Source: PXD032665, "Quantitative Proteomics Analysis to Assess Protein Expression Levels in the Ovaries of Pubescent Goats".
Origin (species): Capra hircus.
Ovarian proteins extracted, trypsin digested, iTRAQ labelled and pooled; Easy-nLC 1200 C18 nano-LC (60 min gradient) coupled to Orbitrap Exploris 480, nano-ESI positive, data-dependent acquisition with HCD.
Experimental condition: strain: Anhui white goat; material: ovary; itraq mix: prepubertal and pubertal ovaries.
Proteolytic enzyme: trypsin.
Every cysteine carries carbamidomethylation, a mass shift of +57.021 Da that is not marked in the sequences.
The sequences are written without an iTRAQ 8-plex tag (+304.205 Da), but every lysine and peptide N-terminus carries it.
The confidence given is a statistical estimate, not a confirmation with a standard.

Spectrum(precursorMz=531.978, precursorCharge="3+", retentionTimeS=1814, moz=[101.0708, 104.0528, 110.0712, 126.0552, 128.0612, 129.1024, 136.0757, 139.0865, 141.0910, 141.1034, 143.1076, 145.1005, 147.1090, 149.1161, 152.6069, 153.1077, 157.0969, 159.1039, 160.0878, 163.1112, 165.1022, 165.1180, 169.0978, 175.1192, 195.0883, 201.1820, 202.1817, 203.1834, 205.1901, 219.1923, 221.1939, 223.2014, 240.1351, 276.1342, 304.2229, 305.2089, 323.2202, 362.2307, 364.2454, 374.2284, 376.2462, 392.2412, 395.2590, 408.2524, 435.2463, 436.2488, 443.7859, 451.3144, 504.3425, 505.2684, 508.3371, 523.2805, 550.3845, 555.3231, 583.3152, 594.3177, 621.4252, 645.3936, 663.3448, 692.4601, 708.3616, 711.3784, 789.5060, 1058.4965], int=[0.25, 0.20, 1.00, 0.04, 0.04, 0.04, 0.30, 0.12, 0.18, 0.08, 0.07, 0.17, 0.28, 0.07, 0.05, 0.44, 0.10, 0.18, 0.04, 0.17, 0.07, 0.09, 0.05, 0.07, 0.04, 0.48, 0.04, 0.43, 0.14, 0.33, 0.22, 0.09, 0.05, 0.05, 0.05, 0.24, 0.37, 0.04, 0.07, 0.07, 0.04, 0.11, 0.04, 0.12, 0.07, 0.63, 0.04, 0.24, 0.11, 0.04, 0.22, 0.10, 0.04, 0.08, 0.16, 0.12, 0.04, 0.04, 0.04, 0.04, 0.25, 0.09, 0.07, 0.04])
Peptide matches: {"SMANPPAAVK": "probable, 90%"}
Theoretical neutral mass: 1592.9170 Da
Intensity explained: 17%
Bonds covered: 9 of 9
Order taken from the database: none
Fragment ions: M immonium 104.05; cleaved tag 305.21; a(1) 364.25; b(1) 392.24; y(5)^2+ 395.26; y(6)^2+ 443.79; y(1) 451.31; b(2)-H2O 505.27; b(2) 523.28; y(2) 550.38; b(3) 594.32; y(3) 621.43; y(4) 692.46; b(4) 708.36; y(5) 789.51